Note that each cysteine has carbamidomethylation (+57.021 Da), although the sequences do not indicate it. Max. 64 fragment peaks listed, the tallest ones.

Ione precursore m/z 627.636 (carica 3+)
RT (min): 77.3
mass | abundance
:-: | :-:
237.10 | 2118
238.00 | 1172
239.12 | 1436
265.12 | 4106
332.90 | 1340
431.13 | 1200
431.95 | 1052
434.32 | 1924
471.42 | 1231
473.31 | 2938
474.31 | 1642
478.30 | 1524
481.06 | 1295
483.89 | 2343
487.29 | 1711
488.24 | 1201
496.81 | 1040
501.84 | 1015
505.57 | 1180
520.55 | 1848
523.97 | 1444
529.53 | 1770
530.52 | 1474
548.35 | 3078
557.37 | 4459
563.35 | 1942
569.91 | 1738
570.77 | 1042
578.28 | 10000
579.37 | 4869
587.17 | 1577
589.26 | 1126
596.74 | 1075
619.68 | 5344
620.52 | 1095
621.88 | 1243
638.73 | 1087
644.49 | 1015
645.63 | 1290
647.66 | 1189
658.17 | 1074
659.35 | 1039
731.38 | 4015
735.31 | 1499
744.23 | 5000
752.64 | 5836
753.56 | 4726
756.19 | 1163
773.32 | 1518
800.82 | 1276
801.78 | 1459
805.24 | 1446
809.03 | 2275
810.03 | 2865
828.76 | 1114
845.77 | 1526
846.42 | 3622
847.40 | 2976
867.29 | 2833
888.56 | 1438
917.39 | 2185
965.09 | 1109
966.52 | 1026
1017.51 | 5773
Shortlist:
- TYIPLM[Oxidation]DNADSSPVVDK (confidence 98%)
Elemental formula: C81H129N19O30S | Intensity explained: 31% | Cleavages seen: 8 of 16 | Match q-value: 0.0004 | Protein: Kinectin (KTN1, Q86UP2) | Position in protein: 232-248 | Protein's organism: Homo sapiens | Cleavage: one end was not made by the enzyme
Fragment assignments: 237.10 -> a2 | 265.12 -> b2 | 557.37 -> y5 | 619.68 -> b11++ | 621.88 -> parent-H2O+++ | 644.49 -> y6 | 731.38 -> y7 | 735.31 -> b6 | 752.64 -> y14++ | 809.03 -> y15++ | 846.42 -> y8 | 917.39 -> y9 | 1017.51 -> b9-H2O

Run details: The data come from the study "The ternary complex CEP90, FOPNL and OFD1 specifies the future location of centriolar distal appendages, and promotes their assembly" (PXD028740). The origin of the sample is Homo sapiens. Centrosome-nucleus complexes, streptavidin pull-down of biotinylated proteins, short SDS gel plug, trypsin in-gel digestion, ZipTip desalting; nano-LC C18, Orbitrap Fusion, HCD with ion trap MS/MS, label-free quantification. Sample details: strain: HEK293 Flp-In T-REx; material: centrosome-nucleus complexes; extract: streptavidin pull-down (BioID). Enzyme: trypsin. The mass spectrometer used was Orbitrap Fusion, with CID as the fragmentation method. MS2 resolution: low (0.5 m/z tolerance).